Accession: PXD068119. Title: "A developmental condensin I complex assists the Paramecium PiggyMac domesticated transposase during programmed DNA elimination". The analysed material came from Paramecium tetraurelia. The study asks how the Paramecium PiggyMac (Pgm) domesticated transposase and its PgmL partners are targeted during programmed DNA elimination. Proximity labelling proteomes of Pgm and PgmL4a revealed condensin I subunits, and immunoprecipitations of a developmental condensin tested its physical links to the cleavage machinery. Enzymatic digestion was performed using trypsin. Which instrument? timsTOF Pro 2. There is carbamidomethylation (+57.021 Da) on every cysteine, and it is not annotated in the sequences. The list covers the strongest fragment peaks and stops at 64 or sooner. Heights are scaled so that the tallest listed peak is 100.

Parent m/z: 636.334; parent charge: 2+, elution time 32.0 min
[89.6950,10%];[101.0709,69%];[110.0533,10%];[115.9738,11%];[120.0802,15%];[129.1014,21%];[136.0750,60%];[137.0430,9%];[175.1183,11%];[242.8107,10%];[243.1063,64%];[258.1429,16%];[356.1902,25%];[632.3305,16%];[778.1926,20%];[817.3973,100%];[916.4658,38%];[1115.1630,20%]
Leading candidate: GGQLVNADEIQK (prob. 90%)
Mods: none
Formula: C53H90N16O20
Matched intensity: 64%
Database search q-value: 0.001
Measured neutral mass: 1270.653 Da
Order not fixed by the main ion series: G1-Q3, N6-K12
Annotated peaks:
817.3973: y7
916.4658: y8 +V
243.1063: b3 +GGQ
356.1902: b4 +L
129.1014: y1-H2O
258.1429: y2-NH3
101.0709: Imm-Q